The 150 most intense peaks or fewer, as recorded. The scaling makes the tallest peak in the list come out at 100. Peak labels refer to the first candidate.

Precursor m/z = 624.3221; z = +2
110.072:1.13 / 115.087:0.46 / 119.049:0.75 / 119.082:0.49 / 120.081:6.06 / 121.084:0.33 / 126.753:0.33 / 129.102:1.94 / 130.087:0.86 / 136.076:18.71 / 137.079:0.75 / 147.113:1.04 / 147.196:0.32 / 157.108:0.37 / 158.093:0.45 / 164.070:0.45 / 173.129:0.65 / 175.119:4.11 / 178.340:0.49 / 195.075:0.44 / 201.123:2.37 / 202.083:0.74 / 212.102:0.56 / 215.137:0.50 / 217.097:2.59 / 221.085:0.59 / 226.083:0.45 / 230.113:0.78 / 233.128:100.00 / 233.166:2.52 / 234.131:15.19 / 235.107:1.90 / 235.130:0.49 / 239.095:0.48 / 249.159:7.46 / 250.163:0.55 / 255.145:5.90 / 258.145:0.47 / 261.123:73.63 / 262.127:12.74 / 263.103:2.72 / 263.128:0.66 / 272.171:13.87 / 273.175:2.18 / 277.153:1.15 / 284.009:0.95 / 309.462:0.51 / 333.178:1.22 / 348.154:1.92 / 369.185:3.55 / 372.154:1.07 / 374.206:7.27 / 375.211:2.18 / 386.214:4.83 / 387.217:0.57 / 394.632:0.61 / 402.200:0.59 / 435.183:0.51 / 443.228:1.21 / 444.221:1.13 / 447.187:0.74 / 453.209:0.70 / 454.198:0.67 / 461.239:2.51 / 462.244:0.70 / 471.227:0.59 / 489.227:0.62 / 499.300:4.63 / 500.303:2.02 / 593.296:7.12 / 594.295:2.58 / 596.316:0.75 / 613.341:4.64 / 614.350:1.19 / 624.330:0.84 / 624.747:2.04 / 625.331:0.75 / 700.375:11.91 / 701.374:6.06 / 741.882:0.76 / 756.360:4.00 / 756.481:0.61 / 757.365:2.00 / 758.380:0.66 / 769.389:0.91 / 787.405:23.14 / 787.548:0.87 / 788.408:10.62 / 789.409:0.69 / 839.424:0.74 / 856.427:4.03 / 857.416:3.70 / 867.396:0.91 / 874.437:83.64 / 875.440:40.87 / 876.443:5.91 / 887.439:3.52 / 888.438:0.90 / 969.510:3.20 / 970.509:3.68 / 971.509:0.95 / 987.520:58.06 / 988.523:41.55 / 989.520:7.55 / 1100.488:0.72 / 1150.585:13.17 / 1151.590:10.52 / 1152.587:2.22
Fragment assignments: 175.119 y1, 272.171 y2, 386.214 y3, 499.300 y4, 613.341 y5, 700.375 y6, 787.405 y7, 874.437 y8, 987.520 y9, 1150.585 y10, 261.123 b2, 374.206 b3, 461.239 b4, 157.108 y1-H2O, 158.093 y1-NH3, 255.145 y2-NH3, 369.185 y3-NH3, 596.316 y5-NH3, 769.389 y7-H2O, 856.427 y8-H2O, 857.416 y8-NH3, 969.510 y9-H2O, 443.228 b4-H2O, 233.128 a2, 173.129 IS-CO internal, 201.123 IS internal, 202.083 SN internal, 212.102 NP internal, 249.159 YI-CO internal, 277.153 YI internal, 402.200 SSNL internal, 136.076 immonium Y, 137.079 immonium Y isotope, 234.131 a2 isotope, 250.163 YI-CO internal isotope, 262.127 b2 isotope, 263.128 b2 2nd isotope, 273.175 y2 isotope, 375.211 b3 isotope, 387.217 y3 isotope, 462.244 b4 isotope, 500.303 y4 isotope, 701.374 y6 isotope, 788.408 y7 isotope, 789.409 y7 2nd isotope, 875.440 y8 isotope, 876.443 y8 2nd isotope, 970.509 y9-H2O isotope, 971.509 y9-H2O 2nd isotope, 988.523 y9 isotope, 989.520 y9 2nd isotope, 1151.590 y10 isotope, 1152.587 y10 2nd isotope
Interpretation: PYISSSNLNPR, 0.99
Modified residues: none; Formula: C54H86N16O18; Explained intensity: 90%; Protein: Pregnancy-specific beta-1-glycoprotein 9 (PSG9, Q00887); Protein's organism: Homo sapiens; Neutral mass: 1246.630 Da

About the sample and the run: The sample was obtained from Homo sapiens. The sample was digested using trypsin. Fragmented by HCD.